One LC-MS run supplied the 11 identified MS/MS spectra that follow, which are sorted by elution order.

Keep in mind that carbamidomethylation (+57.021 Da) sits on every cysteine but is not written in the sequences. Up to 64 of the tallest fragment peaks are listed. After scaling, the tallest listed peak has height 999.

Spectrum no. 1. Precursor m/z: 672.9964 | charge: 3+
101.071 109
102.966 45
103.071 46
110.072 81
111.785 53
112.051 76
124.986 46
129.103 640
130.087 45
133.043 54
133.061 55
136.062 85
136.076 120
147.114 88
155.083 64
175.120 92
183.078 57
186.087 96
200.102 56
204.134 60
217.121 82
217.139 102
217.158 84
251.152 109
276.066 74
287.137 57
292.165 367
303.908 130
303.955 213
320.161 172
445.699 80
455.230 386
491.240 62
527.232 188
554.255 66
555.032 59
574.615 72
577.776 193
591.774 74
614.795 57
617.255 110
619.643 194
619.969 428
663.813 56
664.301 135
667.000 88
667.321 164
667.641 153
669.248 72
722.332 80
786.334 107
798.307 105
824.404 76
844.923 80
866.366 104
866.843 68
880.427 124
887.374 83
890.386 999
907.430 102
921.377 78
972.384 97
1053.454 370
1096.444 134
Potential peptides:
1. AQEHKRDFTDSQLQEGK (confidence 90%)
Elemental formula: C84H133N27O31 | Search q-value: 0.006
Annotated peaks: 101.071 Imm-Q | 110.072 Imm-H | 129.103 y1-H2O | 130.087 y1-NH3 | 147.114 y1 | 183.078 b2-NH3 | 200.102 b2 | 204.134 y2 | 614.795 b10++ | 667.000 parent-H2O+++ | 667.321 parent-NH3+++ | 722.332 b12++ | 844.923 y14++ | 907.430 b15++

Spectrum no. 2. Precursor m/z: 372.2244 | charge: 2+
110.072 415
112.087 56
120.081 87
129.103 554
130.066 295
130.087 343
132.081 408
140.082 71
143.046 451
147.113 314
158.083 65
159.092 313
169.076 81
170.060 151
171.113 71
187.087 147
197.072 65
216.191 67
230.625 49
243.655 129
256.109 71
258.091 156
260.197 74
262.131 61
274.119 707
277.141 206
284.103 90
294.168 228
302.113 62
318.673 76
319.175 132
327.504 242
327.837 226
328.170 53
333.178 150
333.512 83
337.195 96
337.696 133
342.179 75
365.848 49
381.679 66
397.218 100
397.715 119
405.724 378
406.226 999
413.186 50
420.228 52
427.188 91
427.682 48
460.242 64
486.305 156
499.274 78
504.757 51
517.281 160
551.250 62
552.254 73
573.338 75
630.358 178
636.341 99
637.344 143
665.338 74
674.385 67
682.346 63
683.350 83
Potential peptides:
1. LGSPITR (confidence 90%)
Elemental formula: C32H58N10O10 | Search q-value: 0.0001
Annotated peaks: 112.087 Imm-R-NH3 | 171.113 b2 | 243.655 y4++ | 486.305 y4 | 573.338 y5 | 630.358 y6

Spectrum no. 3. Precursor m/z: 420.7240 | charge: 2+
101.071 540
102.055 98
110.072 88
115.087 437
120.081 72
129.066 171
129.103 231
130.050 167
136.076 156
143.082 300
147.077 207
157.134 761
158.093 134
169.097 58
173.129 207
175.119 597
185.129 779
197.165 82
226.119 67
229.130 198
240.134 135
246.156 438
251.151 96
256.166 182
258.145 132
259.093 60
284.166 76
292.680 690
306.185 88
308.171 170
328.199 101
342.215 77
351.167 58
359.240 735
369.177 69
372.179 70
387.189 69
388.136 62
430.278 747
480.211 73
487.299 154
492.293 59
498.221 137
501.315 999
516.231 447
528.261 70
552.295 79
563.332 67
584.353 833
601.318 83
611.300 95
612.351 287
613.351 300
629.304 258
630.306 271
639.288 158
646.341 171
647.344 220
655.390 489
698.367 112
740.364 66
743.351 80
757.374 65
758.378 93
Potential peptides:
1. AAAVHLMQ (confidence 90%)
Elemental formula: C36H61N11O10S | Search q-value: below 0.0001
Annotated peaks: 101.071 Imm-Q | 110.072 Imm-H | 115.087 a2 | 129.066 y1-H2O | 130.050 y1-NH3 | 143.082 b2 | 147.077 y1 | 528.261 y4 | 563.332 b6 | 698.367 y6
Another precursor seems to contribute: KEEELQAALAR, charge 3, m/z 419.90; its peaks: 175.119 y1 | 246.156 y2 | 258.145 b2 | 359.240 y3 | 387.189 b3 | 430.278 y4 | 501.315 y5 | 516.231 b4 | 757.374 b6

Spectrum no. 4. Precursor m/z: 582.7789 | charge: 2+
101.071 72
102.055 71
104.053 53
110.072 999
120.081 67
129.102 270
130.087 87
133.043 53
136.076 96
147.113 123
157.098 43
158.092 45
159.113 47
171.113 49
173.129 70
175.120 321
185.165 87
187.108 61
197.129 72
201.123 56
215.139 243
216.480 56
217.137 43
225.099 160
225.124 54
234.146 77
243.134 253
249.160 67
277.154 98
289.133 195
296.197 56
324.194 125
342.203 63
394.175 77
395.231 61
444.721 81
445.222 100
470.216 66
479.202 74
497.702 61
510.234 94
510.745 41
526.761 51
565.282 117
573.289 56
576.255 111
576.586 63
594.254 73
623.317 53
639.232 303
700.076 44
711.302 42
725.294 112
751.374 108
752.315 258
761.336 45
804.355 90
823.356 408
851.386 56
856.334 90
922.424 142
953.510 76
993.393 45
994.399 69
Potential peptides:
1. ELVALCCSGR (confidence 99%)
Elemental formula: C46H81N15O16S2 | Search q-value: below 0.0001
Annotated peaks: 102.055 a1 | 133.043 Imm-C(cam) | 158.092 y1-NH3 | 175.120 y1 | 215.139 a2 | 225.124 b2-H2O | 243.134 b2 | 324.194 b3-H2O | 342.203 b3 | 395.231 b4-H2O | 479.202 y4 | 639.232 y5 | 752.315 y6 | 823.356 y7 | 922.424 y8
Another precursor seems to contribute: HSVGELQHMMAECSK, charge 3, m/z 581.93; its peaks: 147.113 y1 | 225.099 b2 | 234.146 y2 | 394.175 y3 | 510.234 b5 | 594.254 y5 | 623.317 b6 | 725.294 y6 | 751.374 b7 | 856.334 y7 | 993.393 y8

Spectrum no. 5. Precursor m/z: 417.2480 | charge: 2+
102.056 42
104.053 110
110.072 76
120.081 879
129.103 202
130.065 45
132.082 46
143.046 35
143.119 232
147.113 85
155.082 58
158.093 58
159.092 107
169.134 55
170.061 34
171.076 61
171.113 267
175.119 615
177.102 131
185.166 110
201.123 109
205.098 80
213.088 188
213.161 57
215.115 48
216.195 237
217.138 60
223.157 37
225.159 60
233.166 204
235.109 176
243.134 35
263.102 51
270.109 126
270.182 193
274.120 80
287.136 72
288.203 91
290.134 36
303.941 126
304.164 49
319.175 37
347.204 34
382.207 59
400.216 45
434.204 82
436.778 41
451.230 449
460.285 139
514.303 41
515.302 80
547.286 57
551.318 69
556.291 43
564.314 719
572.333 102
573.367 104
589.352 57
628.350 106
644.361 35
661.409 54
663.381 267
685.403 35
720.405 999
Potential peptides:
1. LGVLFER (confidence 99%)
Elemental formula: C39H64N10O10 | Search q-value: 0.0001
Annotated peaks: 102.056 Imm-E | 120.081 Imm-F | 143.119 a2 | 158.093 y1-NH3 | 171.113 b2 | 175.119 y1 | 185.166 internal VL-CO | 213.161 internal VL | 270.182 b3 | 287.136 y2-NH3 | 304.164 y2 | 434.204 y3-NH3 | 451.230 y3 | 547.286 y4-NH3 | 564.314 y4 | 663.381 y5 | 720.405 y6

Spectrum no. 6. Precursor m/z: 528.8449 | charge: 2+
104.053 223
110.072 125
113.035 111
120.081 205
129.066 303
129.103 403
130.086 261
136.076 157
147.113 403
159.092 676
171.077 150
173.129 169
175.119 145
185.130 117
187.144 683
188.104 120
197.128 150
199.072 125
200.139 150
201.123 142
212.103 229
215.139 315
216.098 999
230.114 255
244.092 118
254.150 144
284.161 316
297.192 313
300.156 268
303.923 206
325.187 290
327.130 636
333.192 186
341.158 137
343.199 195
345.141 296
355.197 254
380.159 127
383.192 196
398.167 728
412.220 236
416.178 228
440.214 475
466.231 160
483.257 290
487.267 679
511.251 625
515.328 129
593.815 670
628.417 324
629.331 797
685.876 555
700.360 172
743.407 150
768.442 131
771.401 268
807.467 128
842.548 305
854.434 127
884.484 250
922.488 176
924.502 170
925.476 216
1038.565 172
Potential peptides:
1. TLTILIVQR (confidence 90%)
Elemental formula: C48H89N13O13 | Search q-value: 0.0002
Annotated peaks: 175.119 y1 | 187.144 a2 | 197.128 b2-H2O | 215.139 b2 | 515.328 y4 | 628.417 y5 | 842.548 y7

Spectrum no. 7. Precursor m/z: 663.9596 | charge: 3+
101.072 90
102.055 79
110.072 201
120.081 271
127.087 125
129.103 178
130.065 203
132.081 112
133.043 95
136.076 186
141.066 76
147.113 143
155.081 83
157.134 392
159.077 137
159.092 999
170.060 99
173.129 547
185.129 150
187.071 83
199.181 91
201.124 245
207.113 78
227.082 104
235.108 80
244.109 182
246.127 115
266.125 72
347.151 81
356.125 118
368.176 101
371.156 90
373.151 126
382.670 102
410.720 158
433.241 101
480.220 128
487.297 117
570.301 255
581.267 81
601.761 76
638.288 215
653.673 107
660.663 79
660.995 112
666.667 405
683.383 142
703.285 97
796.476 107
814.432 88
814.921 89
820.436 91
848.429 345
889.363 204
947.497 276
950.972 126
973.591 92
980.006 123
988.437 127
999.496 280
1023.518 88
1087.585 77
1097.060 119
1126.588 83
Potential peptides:
1. CGEDLQWLVGEMHCQK (confidence 90%)
Elemental formula: C83H128N24O27S3 | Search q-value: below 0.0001
Annotated peaks: 101.072 Imm-Q | 102.055 Imm-E | 110.072 Imm-H | 129.103 y1-H2O | 133.043 a1 | 147.113 y1 | 159.092 Imm-W | 703.285 b6 | 889.363 b7 | 988.437 y8

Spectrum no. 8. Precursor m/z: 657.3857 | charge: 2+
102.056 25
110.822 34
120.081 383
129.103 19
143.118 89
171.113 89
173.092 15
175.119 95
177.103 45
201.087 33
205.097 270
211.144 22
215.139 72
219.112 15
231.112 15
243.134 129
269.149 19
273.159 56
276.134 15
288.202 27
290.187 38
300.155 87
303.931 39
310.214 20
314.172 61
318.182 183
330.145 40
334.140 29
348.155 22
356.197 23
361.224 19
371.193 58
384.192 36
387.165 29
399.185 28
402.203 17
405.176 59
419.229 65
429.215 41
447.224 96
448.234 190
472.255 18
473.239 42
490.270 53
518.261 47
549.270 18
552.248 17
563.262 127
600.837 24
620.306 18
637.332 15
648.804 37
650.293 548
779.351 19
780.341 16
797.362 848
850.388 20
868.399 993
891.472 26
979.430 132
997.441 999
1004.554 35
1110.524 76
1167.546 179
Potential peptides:
1. LPVLTCTLQLR (confidence 90%)
Elemental formula: C58H104N16O16S | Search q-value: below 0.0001
Annotated peaks: 175.119 y1 | 211.144 b2 | 288.202 y2 | 310.214 b3 | 600.837 y10++ | 891.472 y7 | 1004.554 y8
Another precursor seems to contribute: FGIEAFSDCLR, charge 2, m/z 657.81; its peaks: 205.097 b2 | 318.182 b3 | 447.224 b4 | 448.234 y3 | 518.261 b5 | 563.262 y4 | 650.293 y5 | 797.362 y6 | 868.399 y7 | 997.441 y8 | 1110.524 y9 | 1167.546 y10

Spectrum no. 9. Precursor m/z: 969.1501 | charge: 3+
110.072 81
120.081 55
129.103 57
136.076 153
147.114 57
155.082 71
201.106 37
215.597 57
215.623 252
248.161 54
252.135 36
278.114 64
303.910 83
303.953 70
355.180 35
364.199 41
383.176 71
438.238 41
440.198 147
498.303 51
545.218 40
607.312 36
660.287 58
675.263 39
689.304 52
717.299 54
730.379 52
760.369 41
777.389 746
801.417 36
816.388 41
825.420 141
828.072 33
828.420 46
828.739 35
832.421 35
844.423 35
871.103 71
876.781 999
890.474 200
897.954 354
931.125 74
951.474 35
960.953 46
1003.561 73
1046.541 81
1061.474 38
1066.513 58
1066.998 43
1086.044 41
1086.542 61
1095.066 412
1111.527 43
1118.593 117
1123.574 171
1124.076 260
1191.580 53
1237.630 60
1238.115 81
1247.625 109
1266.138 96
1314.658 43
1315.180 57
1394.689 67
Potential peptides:
1. GGYPGPMGPPSIPPSFRPEDELEHLTK (confidence 90%)
Elemental formula: C131H197N33O40S | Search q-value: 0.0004
Annotated peaks: 110.072 Imm-H | 120.081 Imm-F | 129.103 y1-H2O | 136.076 Imm-Y | 147.114 y1 | 248.161 y2 | 252.135 internal PGP | 278.114 b3 | 383.176 internal PGPM | 440.198 internal PGPMG | 498.303 y4 | 660.287 b7 | 689.304 a8 | 717.299 b8 | 876.781 y24+++ | 897.954 y15++ | 931.125 y25+++ | 1046.541 y18++ | 1086.044 y19-H2O++ | 1086.542 y19-NH3++ | 1095.066 y19++ | 1111.527 b12 | 1123.574 y20++ | 1124.076 y20++ M+1 | 1237.630 y22++ | 1266.138 y23++ | 1314.658 y24++

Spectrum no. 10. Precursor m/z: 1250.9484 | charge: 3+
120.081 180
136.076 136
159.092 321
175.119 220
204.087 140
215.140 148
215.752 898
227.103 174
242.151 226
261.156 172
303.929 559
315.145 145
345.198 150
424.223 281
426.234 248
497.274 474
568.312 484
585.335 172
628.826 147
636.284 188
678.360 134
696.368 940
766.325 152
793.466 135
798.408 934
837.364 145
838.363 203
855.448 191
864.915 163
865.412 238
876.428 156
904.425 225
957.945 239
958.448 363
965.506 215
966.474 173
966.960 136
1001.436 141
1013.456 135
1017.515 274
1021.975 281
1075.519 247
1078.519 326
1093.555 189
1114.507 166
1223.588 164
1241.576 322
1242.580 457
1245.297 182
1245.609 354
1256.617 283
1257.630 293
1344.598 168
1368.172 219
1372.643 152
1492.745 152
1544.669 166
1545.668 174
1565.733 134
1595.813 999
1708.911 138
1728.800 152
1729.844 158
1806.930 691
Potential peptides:
1. LSFSNFAHLGQESFYWQLPEIYQGDKVAAYGGK (confidence 90%)
Elemental formula: C176H248N42O50 | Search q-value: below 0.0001
Annotated peaks: 120.081 Imm-F | 136.076 Imm-Y | 159.092 Imm-W | 242.151 internal VAA | 261.156 y3 | 424.223 y4 | 628.826 y12++ | 793.466 y8 | 798.408 y15++ | 864.915 b15++ | 865.412 b15++ M+1 | 904.425 b8 | 957.945 b16++ | 958.448 b16++ M+1 | 965.506 y10 | 1013.456 b17-NH3++ | 1017.515 b9 | 1021.975 b17++ | 1078.519 b18++ | 1093.555 y11 | 1256.617 y12 | 1257.630 y12 M+1 | 1492.745 y26++ | 1565.733 b14 | 1595.813 y15 | 1708.911 y16 | 1728.800 b15

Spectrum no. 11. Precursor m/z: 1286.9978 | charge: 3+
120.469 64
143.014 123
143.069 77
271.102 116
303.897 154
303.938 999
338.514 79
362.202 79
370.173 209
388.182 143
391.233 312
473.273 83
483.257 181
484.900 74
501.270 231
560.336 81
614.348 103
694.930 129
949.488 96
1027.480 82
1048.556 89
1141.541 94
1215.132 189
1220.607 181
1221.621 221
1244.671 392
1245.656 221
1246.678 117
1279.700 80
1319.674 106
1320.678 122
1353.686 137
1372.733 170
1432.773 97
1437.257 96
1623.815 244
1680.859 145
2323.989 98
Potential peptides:
1. SGGSVLLNEMEVTLPHVAASFSIFQPSSYHIVVNTK (confidence 90%)
Elemental formula: C174H272N44O53S | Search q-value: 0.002
Annotated peaks: 271.102 b4-H2O | 362.202 y3 | 370.173 b5-H2O | 388.182 b5 | 473.273 a6 | 483.257 b6-H2O | 501.270 b6 | 560.336 y5 | 614.348 b7 | 1048.556 y19++ | 1215.132 y22++ | 1244.671 y11 | 1372.733 y12

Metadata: Sample organism: Mus musculus. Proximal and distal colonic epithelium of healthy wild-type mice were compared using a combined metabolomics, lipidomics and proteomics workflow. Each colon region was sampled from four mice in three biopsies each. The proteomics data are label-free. Conditions of this sample: genotype: wild type; health: healthy. For digestion, trypsin was used. The fragmentation method was HCD, and the measurements were made on Q Exactive HF-X.